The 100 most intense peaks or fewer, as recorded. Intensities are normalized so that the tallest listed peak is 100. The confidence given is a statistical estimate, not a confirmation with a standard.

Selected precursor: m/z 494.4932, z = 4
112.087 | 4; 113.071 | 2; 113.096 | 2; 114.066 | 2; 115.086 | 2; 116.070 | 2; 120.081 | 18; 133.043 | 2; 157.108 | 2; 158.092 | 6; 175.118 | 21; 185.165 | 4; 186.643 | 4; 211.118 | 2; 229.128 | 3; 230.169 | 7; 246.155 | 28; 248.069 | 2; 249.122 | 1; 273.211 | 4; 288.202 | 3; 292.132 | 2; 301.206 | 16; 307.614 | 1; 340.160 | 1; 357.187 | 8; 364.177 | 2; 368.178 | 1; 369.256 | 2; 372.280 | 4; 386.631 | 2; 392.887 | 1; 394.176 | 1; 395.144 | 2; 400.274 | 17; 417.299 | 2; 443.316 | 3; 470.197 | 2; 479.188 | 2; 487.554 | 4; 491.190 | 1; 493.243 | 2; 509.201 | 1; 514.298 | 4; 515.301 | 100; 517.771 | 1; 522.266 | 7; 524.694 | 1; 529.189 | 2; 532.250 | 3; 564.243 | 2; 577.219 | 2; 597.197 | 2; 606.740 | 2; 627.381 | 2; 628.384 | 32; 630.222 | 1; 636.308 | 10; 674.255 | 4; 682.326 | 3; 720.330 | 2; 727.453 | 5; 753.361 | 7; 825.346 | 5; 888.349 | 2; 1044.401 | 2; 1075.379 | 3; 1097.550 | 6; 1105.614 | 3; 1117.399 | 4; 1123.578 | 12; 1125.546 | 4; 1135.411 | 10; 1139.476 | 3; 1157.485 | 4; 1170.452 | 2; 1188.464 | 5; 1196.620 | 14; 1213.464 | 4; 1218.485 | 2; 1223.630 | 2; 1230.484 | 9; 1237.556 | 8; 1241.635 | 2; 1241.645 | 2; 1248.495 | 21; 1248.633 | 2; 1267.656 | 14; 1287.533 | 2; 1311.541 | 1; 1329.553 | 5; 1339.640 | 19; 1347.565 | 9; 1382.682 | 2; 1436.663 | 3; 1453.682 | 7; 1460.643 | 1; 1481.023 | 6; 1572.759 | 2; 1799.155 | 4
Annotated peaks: 175.118 [y1 +R], 246.155 [y2 +A], 522.266 [y4 +FE], 636.308 [y5 +N], 395.144 [y6++ +D(ca)], 888.349 [y7 +V], 524.694 [y8++ +C(cam)], 1135.411 [y9 +S], 1248.495 [y10 +L], 1347.565 [y11 +V], 1460.643 [y12 +L], 301.206 [b1 +(tmt)-A], 400.274 [b2 +V], 515.301 [b3 +D], 628.384 [b4 +L], 727.453 [b5 +V], 1339.640 [b10], 1453.682 [b11 +N], 157.108 [y1-H2O], 158.092 [y1-NH3], 229.128 [y2-NH3], 357.187 [y3-H2O], 386.631 [y6-NH3++], 1117.399 [y9-H2O], 1230.484 [y10-H2O], 1329.553 [y11-H2O], 1436.663 [b11-NH3], 273.211 [a1], 372.280 [a2], 248.069 [internal SC(cam)], 112.087 [imm(R-NH3)], 120.081 [imm(F)], 133.043 [imm(C(cam))], 230.169 [cleaved tag]
Proposed sequence: (tmt)-AVDLVLSC(cam)VDNFEAR, carrying a calcium ion in place of two protons (+37.947 Da) at an undetermined site
Estimated confidence: good
Next best: none found
From protein: Ubiquitin-like modifier-activating enzyme 5 (NEMVEDRAFT_v1g189522, A7SGA5)
Location: 166-180
Measured neutral mass: 1973.944 Da

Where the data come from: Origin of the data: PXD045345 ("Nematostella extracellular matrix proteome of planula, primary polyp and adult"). The biological material was derived from Nematostella vectensis. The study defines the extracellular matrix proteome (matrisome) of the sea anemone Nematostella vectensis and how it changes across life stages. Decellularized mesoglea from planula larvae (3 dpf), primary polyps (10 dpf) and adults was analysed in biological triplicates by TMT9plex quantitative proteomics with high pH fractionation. Experimental condition: material: decellularized mesoglea (extracellular matrix). Proteins were subjected to digestion with trypsin. Run on Q Exactive.